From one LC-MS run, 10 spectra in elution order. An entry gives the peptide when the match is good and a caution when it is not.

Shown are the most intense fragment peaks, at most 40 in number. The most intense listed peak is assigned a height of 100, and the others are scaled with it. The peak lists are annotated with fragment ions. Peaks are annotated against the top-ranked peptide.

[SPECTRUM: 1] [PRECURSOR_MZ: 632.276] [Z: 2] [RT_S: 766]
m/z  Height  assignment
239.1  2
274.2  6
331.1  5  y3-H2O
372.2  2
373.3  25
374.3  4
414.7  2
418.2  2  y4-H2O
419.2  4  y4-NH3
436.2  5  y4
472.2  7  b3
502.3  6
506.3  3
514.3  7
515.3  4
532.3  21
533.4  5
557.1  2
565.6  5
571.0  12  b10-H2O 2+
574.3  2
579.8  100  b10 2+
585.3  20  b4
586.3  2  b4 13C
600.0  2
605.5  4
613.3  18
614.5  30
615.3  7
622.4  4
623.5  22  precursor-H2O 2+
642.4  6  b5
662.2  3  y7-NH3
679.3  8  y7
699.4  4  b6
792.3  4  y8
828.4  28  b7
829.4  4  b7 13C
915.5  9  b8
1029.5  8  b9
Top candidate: [+57.0215]-REEIGGESNES
P(correct): 0.30
Runners-up: REE[+57.0215]IGGESNES (0.20); RE[+57.0215]EIGGESNES (0.20)
Localization is not certain.

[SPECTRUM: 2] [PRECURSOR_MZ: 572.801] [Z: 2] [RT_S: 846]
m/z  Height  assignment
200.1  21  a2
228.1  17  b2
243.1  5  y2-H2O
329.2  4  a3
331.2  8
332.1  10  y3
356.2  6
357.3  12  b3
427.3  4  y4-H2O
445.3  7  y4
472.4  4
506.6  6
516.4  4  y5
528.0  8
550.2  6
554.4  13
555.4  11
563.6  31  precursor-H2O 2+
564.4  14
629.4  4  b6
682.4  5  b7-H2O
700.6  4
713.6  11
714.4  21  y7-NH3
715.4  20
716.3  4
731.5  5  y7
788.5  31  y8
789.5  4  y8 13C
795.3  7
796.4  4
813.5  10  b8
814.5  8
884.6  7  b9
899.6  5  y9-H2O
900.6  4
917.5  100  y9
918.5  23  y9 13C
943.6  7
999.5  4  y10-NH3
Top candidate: [+57.0215]-AVEGNTALANK
P(correct): 0.65

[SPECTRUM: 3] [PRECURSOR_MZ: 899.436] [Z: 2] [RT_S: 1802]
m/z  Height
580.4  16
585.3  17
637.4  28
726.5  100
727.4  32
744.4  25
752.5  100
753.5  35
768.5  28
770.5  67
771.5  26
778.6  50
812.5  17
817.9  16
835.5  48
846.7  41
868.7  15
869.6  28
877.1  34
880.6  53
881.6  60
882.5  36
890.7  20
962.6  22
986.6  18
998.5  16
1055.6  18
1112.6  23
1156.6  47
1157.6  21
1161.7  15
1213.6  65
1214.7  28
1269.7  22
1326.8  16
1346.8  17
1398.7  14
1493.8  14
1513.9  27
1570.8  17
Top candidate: unassigned

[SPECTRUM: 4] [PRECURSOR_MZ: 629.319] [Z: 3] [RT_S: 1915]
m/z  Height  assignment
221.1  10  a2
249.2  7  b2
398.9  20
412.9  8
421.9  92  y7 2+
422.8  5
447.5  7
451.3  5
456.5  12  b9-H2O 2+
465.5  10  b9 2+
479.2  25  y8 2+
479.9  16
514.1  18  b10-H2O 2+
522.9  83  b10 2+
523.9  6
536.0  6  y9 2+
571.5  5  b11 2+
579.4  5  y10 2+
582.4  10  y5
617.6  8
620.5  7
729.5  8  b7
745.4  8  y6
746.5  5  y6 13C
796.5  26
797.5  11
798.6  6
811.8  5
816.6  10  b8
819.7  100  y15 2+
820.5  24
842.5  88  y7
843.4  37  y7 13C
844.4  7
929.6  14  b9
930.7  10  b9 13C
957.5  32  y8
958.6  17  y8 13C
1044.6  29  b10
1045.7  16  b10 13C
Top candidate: FTPRGGISIDPYTNYGK
P(correct): 0.90

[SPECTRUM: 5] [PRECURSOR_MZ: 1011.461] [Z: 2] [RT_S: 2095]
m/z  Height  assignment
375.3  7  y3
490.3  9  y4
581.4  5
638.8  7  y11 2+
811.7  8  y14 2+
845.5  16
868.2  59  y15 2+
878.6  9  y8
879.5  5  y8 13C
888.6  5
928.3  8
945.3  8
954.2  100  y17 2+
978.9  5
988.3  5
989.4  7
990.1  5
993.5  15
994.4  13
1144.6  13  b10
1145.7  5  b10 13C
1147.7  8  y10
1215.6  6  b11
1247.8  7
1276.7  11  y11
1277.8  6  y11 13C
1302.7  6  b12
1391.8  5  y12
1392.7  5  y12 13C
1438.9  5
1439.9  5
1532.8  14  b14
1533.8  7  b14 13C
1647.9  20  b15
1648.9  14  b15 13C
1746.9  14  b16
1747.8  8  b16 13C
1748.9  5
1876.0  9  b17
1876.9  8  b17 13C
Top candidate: N[+0.9840]GDITEDELRASTEDVQ[+0.9840]K
P(correct): 0.98

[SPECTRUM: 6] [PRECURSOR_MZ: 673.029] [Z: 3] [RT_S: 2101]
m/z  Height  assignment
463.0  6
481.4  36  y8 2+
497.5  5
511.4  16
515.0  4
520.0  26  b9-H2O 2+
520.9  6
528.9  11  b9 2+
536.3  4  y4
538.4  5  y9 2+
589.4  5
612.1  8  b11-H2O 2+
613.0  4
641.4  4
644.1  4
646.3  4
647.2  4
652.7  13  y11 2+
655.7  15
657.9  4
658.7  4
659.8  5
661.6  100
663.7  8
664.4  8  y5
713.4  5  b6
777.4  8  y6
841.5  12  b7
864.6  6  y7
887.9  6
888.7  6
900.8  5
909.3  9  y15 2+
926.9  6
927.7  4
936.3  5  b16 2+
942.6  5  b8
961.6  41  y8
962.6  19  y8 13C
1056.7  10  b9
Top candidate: SIERNLQTNPSIQFLEK
P(correct): 0.99
Peptide ends: one end was not made by the enzyme

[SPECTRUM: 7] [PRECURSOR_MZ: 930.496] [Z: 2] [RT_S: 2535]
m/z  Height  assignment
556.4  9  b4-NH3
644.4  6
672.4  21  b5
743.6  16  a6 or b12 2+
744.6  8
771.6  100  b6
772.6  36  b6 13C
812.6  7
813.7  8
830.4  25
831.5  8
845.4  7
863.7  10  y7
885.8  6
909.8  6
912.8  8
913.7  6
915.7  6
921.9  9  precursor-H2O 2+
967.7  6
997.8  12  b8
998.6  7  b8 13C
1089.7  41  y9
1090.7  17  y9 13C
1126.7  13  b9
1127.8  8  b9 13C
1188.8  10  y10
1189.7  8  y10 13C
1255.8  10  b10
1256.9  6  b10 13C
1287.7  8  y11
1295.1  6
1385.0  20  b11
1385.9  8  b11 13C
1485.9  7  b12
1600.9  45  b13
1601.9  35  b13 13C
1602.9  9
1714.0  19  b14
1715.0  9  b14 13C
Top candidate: [+57.0215]-IFRVVVPEEEETDIK
P(correct): 0.70

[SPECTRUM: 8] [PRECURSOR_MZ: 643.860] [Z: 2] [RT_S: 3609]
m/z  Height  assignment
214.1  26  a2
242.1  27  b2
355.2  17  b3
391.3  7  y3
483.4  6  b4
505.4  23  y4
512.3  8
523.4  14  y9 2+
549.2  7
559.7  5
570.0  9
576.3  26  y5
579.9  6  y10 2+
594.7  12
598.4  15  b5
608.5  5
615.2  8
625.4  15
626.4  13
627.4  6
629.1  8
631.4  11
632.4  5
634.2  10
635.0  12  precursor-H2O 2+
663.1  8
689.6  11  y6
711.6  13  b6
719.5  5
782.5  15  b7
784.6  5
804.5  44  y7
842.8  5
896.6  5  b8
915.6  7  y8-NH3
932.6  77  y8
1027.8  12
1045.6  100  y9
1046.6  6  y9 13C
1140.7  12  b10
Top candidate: [+57.0215]-ALIQDIANMLK
P(correct): 0.70

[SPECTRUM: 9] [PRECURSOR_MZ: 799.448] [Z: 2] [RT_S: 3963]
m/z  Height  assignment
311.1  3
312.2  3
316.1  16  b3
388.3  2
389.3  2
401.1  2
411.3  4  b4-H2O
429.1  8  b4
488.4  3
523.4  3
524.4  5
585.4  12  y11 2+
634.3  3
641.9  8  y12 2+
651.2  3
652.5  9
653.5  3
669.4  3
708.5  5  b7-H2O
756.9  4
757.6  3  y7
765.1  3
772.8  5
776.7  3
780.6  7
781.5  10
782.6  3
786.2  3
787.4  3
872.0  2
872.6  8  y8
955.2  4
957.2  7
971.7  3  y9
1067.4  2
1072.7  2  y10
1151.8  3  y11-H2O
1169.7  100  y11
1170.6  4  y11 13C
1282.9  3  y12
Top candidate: [+26.0157]-TGMLPTVDIIELAAK
P(correct): 0.80

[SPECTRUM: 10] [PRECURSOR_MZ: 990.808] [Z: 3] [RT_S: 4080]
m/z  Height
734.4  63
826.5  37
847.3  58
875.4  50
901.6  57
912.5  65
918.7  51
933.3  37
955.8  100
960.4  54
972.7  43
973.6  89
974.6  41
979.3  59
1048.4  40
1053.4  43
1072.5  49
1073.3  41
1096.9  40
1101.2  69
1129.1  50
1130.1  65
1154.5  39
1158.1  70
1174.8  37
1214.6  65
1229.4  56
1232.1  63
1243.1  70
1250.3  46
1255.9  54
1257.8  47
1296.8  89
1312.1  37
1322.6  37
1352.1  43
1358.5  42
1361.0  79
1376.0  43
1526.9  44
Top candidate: no peptide assigned

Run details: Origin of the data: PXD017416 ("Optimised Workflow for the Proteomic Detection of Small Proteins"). Sample: Bacillus subtilis subsp. subtilis str. 168. Experimental condition: strain: 168 trp+; material: cells (intracellular proteins); extract: Lys-C digest; method: LTQ Orbitrap Elite, CID. The data were collected using CID fragmentation. Fragment masses are of low resolution, good to about 0.5 m/z.